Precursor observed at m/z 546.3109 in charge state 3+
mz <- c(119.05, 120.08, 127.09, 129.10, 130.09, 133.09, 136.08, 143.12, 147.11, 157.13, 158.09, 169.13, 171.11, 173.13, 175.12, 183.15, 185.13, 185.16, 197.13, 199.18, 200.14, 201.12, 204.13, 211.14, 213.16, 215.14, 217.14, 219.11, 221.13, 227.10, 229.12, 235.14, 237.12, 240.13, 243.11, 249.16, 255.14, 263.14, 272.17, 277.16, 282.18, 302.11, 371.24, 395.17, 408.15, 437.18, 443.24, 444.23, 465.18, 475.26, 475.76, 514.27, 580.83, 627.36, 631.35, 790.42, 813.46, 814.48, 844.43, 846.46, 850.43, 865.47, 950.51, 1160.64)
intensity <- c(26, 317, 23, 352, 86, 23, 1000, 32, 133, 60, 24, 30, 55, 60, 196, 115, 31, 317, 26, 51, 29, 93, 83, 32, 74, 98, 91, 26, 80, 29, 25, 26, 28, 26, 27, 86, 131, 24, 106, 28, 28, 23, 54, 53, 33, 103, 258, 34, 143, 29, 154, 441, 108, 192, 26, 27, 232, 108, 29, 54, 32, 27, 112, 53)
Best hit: IVYTPLHGTGNIPVR - 98%
Mods: none; Elemental formula: C75H121N21O20; Intensity explained: 38%; Bonds covered: 7 of 14; Observed mass: 1635.911 Da; Stretches of unproven order: I1-V2, P5-L6, G8-I12, P13-V14
What each peak is: 136.08 imm(Y); 158.09 y1-NH3+; 175.12 y1+; 185.16 a2+; 213.16 b2+; 371.24 y3+; 475.76 y9++; 580.83 y11++; 631.35 y12++; 813.46 y8+; 814.48 y8+ isotope; 950.51 y9+; 1160.64 y11+

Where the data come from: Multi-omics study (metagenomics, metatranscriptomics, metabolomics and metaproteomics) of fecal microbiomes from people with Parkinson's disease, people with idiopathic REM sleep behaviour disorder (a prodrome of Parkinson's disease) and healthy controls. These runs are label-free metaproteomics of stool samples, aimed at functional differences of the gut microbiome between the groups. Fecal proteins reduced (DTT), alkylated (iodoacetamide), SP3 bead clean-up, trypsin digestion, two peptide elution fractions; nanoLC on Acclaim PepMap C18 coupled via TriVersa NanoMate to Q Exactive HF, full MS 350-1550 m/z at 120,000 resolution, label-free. Recorded for this sample: organism: human gut metagenome; material: feces. The protein sample was treated with trypsin for digestion. Instrument used: Q Exactive HF.